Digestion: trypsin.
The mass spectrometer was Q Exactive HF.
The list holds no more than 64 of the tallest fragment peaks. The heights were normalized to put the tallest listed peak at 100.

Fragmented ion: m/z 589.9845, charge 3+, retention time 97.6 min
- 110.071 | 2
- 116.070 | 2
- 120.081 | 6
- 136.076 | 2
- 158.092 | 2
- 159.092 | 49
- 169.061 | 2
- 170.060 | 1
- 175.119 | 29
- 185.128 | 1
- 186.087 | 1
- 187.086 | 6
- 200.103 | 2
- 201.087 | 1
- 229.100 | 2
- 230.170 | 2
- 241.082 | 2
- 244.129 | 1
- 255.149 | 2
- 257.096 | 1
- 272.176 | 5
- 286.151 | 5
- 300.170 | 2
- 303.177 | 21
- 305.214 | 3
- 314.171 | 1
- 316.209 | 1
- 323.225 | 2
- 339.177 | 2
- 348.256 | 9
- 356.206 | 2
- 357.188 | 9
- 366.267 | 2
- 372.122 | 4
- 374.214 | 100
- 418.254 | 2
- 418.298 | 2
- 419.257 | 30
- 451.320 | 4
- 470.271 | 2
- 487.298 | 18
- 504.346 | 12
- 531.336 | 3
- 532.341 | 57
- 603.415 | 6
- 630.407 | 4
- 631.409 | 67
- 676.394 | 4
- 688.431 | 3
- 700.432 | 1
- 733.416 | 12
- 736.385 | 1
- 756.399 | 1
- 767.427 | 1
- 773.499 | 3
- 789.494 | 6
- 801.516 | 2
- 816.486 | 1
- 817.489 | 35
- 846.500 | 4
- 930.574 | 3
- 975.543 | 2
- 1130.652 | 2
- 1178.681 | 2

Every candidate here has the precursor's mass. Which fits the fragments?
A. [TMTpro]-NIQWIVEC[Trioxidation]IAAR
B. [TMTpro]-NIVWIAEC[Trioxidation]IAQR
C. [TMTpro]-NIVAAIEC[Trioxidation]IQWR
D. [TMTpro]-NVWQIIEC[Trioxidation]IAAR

B. The counts of b and y ions that match are 3 for A, 10 for B, 5 for C and 2 for D.

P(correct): 0.90
Marked peaks: 158.092 y1-17, 159.092 imm W, 175.119 y1, 185.128 internal IA, 200.103 internal AQ, 201.087 internal AE, 272.176 internal WI-28, 286.151 y2-17, 300.170 internal WI, 303.177 y2, 305.214 cleaved tag, 314.171 internal IAE, 356.206 y3-18, 357.188 y3-17, 374.214 y3, 419.257 b1, 470.271 y4-17, 487.298 y4, 504.346 a2, 532.341 b2, 603.415 a3, 631.409 b3, 789.494 a4, 817.489 b4, 930.574 b5, 1130.652 b7